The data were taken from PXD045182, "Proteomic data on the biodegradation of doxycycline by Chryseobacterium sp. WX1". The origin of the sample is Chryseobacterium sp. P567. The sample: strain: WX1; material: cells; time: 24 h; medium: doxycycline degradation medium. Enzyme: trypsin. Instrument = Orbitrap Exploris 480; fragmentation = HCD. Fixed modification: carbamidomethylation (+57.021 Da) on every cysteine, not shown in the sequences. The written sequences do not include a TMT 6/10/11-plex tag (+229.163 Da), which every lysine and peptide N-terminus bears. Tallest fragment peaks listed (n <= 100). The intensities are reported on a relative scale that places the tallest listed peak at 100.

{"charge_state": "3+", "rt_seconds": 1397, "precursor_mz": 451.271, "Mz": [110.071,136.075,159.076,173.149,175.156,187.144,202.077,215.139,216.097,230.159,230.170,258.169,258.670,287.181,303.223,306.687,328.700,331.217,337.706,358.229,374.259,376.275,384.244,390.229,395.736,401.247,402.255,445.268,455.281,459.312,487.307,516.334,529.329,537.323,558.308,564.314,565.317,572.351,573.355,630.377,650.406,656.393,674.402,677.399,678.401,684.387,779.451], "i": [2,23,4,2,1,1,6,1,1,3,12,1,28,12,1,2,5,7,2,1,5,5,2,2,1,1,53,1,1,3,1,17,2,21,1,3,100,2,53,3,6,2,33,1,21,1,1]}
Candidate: TAYITGGT[Dehydrated]K (0.90)
PTMs: dehydration on T8
Molecular formula: C56[13C]8H104N12[15N]2O17
Calculated mass: 1350.7913 Da
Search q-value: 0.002
Precursor neutral mass: 1350.791 Da
Stretches of unproven order: none
Explained peaks:
y1	376.275
y2	459.312
y2(2+)	230.159
y3	516.334
y3(2+)	258.670
y4	573.355
y4(2+)	287.181
y5	674.402
y5(2+)	337.706
b1	331.217
b2	402.255
b3	565.317
b4	678.401
b5	779.451
y5-H2O	656.393
y5-H2O(2+)	328.700
b2-H2O	384.244
a1	303.223
a2	374.259
a3	537.323
a4	650.406
parent-H2O(3+)	445.268
internal TG	159.076
internal IT-CO	187.144
internal IT	215.139
internal TGG	216.097
imm(Y)	136.075
tag ion	230.170